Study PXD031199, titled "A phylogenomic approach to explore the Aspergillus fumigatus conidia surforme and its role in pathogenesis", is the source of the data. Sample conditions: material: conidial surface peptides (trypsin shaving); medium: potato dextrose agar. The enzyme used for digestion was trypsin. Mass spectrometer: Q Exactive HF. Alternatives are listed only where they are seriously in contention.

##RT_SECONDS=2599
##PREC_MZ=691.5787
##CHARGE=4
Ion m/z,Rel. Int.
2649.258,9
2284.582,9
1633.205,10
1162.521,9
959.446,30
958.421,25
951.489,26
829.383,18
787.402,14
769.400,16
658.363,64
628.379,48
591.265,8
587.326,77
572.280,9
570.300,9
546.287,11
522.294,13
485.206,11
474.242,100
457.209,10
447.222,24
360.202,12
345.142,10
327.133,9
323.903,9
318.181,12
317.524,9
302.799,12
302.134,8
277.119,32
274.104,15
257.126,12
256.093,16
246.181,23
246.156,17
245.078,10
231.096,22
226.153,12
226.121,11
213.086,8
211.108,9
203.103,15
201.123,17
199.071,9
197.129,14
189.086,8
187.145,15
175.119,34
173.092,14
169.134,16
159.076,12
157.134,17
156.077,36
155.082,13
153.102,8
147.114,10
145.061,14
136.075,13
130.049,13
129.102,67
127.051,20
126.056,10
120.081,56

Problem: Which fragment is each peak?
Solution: 175.12 -> y1 | 246.16 -> y2 | 360.20 -> y3 | 474.24 -> y4 | 587.33 -> y5 | 658.36 -> y6 | 787.40 -> y7 | 959.45 -> y9 | 145.06 -> b2 | 274.10 -> b3 | 345.14 -> b4 | 572.28 -> b6 | 829.38 -> b9 | 958.42 -> b10 | 1162.52 -> b12 | 570.30 -> y5-NH3 | 769.40 -> y7-H2O | 127.05 -> b2-H2O | 256.09 -> b3-H2O | 327.13 -> b4-H2O | 155.08 -> internal AT-H2O | 159.08 -> internal TG | 173.09 -> internal AT | 245.08 -> internal DE | 277.12 -> internal EF | 120.08 -> immonium F

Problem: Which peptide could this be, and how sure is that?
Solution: GSEAARAGEEFGKEVNATGDEAINNAR 0.99

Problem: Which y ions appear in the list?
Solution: y1, y2, y3, y4, y5, y6, y7 and y9.

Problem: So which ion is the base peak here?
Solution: The signal at m/z 474.242 is annotated y4: the last 4 residues (NNAR), charge 1+.